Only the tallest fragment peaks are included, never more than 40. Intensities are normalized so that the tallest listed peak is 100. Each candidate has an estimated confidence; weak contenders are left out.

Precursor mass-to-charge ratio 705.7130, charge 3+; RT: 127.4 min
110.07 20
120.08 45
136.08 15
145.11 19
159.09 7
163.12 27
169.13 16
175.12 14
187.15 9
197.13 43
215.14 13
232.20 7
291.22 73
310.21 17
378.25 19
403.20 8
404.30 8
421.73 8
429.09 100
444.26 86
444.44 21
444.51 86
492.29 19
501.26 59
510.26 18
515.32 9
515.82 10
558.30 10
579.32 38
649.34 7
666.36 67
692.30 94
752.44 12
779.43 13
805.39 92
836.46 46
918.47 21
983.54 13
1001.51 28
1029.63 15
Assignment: [iTRAQ4plex]-EAMTDIITLFGLSSNSK[iTRAQ4plex]
Conf.: 0.99
Modified residues: an iTRAQ 4-plex tag on the N-terminus and an iTRAQ 4-plex tag on K17
Formula: C87[13C]6H155N21[15N]2O30S
Calculated mass: 2114.1173 Da
Error: -0.1 ppm
Intensity explained: 54%
Cleavages seen: 11 of 16
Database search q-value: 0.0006
Species: Homo sapiens
Stretches of unproven order: E1-D5, T8-L9
Peaks accounted for:
110.07 20 ?
120.08 45 immonium F
136.08 15 ?
145.11 19 cleaved tag
159.09 7 ?
163.12 27 ?
169.13 16 ?
175.12 14 ?
187.15 9 int. IT-CO
197.13 43 int. IT-H2O
215.14 13 int. IT
232.20 7 ?
291.22 73 y1+
310.21 17 ?
378.25 19 y2+
403.20 8 ?
404.30 8 ?
421.73 8 ?
429.09 100 ?
444.26 86 ?
444.44 21 ?
444.51 86 ?
492.29 19 y3+
501.26 59 ?
510.26 18 ?
515.32 9 ?
515.82 10 ?
558.30 10 ?
579.32 38 y4+
649.34 7 y5-NH3+
666.36 67 y5+
692.30 94 b5+
752.44 12 ?
779.43 13 y6+
805.39 92 b6+
836.46 46 y7+
918.47 21 b7+
983.54 13 y8+
1001.51 28 b8-H2O+
1029.63 15 ?

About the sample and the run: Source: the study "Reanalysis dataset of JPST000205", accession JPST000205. Biological source: Homo sapiens. Sample conditions: strain: HCT116; material: cells; health: colorectal cancer; itraq mix: metastatic clone (116, 117) vs non-metastatic parent clone (114, 115). The protein sample was treated with trypsin for digestion. Analysis was carried out on LTQ Orbitrap Velos.